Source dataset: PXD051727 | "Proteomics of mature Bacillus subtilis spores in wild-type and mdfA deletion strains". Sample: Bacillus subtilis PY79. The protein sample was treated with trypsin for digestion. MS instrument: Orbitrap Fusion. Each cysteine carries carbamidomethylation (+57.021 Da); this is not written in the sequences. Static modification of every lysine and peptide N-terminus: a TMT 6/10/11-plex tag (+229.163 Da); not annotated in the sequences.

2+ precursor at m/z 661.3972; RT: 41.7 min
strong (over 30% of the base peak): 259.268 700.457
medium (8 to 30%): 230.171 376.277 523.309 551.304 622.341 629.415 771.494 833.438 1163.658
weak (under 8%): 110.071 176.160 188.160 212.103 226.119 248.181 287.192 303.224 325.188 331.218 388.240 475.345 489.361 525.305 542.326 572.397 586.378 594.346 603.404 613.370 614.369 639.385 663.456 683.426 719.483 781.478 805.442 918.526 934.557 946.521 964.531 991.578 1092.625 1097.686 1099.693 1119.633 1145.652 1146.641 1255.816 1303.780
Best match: TGYAPNLK, confident
Modified residues: only the fixed ones | Share of listed intensity explained: 49% | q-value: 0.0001 | Observed mass: 1320.780 Da | Residues whose order the peaks leave open: none
Annotation:
376.277 y1 +K
489.361 y2 +L
603.404 y3 +N
700.457 y4 +P
771.494 y5 +A
934.557 y6 +Y
991.578 y7 +G
331.218 b1 +T
388.240 b2 +G
551.304 b3 +Y
622.341 b4 +A
833.438 b6 +PN
946.521 b7 +L
586.378 y3-NH3
683.426 y4-NH3
303.224 a1
523.309 a3
594.346 a4
805.442 a6
918.526 a7
325.188 PNL internal
230.171 tag ion